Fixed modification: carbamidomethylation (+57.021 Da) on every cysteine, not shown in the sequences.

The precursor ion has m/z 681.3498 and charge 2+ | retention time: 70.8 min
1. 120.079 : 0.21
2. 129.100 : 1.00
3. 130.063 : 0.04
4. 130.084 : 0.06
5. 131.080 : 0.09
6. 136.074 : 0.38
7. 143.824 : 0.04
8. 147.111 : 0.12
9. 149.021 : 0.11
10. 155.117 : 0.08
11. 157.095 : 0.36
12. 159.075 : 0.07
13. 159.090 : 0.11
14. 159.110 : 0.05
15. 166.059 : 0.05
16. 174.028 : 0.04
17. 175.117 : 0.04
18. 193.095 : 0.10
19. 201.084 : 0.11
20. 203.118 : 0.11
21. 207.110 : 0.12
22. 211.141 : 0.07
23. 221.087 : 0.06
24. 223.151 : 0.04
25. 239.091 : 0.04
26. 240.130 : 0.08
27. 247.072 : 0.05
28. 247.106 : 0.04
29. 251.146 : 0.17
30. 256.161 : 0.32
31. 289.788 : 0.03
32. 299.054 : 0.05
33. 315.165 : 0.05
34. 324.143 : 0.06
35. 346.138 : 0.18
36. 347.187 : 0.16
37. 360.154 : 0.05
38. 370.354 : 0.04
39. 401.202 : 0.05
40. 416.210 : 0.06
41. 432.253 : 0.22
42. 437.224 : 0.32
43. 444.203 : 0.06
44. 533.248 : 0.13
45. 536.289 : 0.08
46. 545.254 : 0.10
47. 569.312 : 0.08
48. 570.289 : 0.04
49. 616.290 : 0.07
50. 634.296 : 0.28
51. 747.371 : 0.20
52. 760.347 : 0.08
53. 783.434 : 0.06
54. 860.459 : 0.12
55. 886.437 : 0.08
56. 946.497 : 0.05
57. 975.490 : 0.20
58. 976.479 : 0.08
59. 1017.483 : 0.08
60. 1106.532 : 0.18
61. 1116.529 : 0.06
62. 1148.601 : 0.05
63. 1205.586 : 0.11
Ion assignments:
a2: 129.100
b2: 157.095
b3: 256.161
y6: 634.296
y9: 975.490
y7: 747.371
y10: 1106.532
VMD internal: 346.138
y3: 347.187
y5: 533.248
y8: 860.459
y11: 1205.586
y2-H2O: 201.084
y10-NH3^2: 545.254
TG-CO internal: 131.080
y6-H2O: 616.290
TG internal: 159.075
TGEK internal: 416.210
GEKE internal: 444.203
MD internal: 247.072
MDL internal: 360.154
Peptide candidates: {"GVVMDLLTGEKEA": "confident"}
Chemical formula: C58H100N14O21S
Calculated mass: 1360.6908 Da
Intensity explained: 51%
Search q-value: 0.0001
Precursor neutral mass: 1360.685 Da

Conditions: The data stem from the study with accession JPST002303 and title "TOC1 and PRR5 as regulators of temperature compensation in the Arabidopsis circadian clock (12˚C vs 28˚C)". This sample is of Arabidopsis thaliana origin. Proteins were subjected to digestion with trypsin. Setup: Orbitrap Exploris 480, HCD.